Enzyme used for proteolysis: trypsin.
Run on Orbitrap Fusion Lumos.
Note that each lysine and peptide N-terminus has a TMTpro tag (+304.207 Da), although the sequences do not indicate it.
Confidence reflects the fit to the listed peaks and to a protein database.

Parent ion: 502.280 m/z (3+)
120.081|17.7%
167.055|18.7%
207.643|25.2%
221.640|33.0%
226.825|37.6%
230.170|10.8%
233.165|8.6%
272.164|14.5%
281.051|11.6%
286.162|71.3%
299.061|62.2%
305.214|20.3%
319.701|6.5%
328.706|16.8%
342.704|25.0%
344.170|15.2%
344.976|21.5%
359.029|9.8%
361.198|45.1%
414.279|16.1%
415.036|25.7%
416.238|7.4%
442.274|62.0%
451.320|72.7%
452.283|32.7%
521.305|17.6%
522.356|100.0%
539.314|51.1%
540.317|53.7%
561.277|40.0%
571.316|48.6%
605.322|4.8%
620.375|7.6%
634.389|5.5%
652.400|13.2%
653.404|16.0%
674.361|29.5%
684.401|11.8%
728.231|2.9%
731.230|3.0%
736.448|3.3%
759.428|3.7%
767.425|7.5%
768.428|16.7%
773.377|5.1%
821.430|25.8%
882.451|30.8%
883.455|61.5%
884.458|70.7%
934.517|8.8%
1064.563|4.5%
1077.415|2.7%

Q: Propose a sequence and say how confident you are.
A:
1. HELFIAEWR (99%)

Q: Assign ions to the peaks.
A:
- y2, 361.198
- y4, 561.277
- y5, 674.361
- y6, 821.430
- y7, 934.517
- b1, 442.274
- b1^2, 221.640
- b2, 571.316
- b2^2, 286.162
- b3, 684.401
- b3^2, 342.704
- b4^2, 416.238
- y2-NH3, 344.170
- a1, 414.279
- imm(F), 120.081
- whole tag, 305.214

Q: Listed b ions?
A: b1, b2, b3 and b4.

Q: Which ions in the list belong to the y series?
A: y2, y4, y5, y6 and y7.

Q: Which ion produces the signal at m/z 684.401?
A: Identity of m/z 684.401: b3 - the first 3 residues (HEL), charge 1+.

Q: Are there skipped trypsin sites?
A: Count: 0.